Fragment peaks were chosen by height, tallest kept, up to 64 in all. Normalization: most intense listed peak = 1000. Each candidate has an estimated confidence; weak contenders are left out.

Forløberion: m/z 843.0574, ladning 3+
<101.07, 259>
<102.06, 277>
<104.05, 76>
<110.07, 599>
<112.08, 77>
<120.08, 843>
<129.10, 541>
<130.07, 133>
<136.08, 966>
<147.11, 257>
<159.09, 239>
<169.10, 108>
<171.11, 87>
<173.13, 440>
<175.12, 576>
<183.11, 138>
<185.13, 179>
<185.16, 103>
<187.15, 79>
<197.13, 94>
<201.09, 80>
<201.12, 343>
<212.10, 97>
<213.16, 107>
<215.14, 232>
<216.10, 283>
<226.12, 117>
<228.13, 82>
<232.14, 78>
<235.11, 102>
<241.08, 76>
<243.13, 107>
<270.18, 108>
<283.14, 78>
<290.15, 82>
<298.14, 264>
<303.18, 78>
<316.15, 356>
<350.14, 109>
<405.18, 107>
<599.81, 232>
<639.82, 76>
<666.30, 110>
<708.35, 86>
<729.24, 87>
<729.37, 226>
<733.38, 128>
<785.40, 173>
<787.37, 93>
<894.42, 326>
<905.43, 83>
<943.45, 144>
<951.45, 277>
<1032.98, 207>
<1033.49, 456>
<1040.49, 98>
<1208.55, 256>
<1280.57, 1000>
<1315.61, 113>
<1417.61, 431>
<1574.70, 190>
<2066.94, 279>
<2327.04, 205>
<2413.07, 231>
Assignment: ISDFYNTIGVHPTSAEELC(+57.02)SMR (0.90)
Molecular formula: C108H167N29O37S2
Monoisotopic mass: 2526.1519 Da
Backbone bonds with an ion: 10 of 21
Protein: Trypanothione reductase (TPR, P39051)
Species: Trypanosoma brucei
Observed mass: 2526.150 Da
Stretches of unproven order: I1-S2, T7-I8, G9-V10, P12-E17, L18-M21
Peak labels: E immonium (102.06); M immonium (104.05); H immonium (110.07); F immonium (120.08); Y immonium (136.08); internal IG (171.11); a2 (173.13); y1 (175.12); b2-18 (183.11); internal TI-28 (187.15); internal TI-18 (197.13); internal AE (201.09); b2 (201.12); internal TI (215.14); internal NT (216.10); internal EL (243.13); internal IGV (270.18); b3-18 (298.14); b3 (316.15); y5 (666.30); y14^2 (787.37); y16^2 (894.42); y17^2 (951.45); y18^2 (1032.98); y11 (1280.57); y12 (1417.61); y20 (2327.04)

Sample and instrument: Organism: Trypanosoma brucei. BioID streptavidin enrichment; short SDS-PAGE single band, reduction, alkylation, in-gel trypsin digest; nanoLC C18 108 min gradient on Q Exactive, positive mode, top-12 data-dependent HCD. The sample: material: cells; time: bloodstream form. Proteolysis was carried out with trypsin. Tandem mass spectra were obtained on Q Exactive. Peaks come from MaxQuant's processed lists, in which most multiply charged fragments are given as 1+.